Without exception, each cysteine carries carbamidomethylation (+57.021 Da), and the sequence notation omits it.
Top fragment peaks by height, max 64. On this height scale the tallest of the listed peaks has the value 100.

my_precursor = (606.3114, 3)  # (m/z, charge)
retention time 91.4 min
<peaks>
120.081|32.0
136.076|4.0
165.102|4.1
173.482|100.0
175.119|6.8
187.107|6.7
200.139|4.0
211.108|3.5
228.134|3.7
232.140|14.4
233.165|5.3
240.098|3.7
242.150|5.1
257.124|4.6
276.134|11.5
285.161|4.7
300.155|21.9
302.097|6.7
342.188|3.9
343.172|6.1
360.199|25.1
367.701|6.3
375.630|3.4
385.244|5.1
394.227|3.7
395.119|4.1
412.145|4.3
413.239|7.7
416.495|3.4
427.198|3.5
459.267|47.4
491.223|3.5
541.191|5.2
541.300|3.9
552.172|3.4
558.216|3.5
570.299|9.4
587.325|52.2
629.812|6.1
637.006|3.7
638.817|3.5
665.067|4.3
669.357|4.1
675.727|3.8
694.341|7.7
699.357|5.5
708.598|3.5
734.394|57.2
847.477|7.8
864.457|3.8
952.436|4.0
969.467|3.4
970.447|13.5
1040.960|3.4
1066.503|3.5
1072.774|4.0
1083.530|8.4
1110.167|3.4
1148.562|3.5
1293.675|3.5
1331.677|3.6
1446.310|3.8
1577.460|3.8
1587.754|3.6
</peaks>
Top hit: ADLLQQN[+0.9840]GEIFQVQGR
Conf.: fairly high
Monoisotopic mass: 1815.9115 Da
Mass error: +0.5 ppm
Share of listed intensity explained: 62%
Bond coverage: 11 of 15
Matched peaks:
- y1, 175.119
- y2, 232.140
- y3, 360.199
- y4, 459.267
- y5, 587.325
- y6, 734.394
- y6(2+), 367.701
- y7, 847.477
- y10, 1148.562
- y11(2+), 638.817
- b3, 300.155
- b4, 413.239
- b5, 541.300
- b6, 669.357
- b9, 970.447
- b10, 1083.530
- y3-H2O, 342.188
- y3-NH3, 343.172
- y5-NH3, 570.299
- y11-H2O(2+), 629.812
- b9-H2O, 952.436
- b10-NH3, 1066.503
- a4, 385.244
- internal QV-CO, 200.139
- internal QV, 228.134
- internal LQ, 242.150
- internal QQ, 257.124
- internal FQ, 276.134
- internal N[+0.9840]GE, 302.097
- immonium F, 120.081

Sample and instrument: The sample under study is from Chlamydomonas reinhardtii. Sample details: material: soluble secretome of mating gametes; extract: SDS-PAGE gel slice, tryptic digest. The proteins were cleaved with trypsin. Mass spectrometer: Orbitrap Fusion. Fragmentation method: HCD.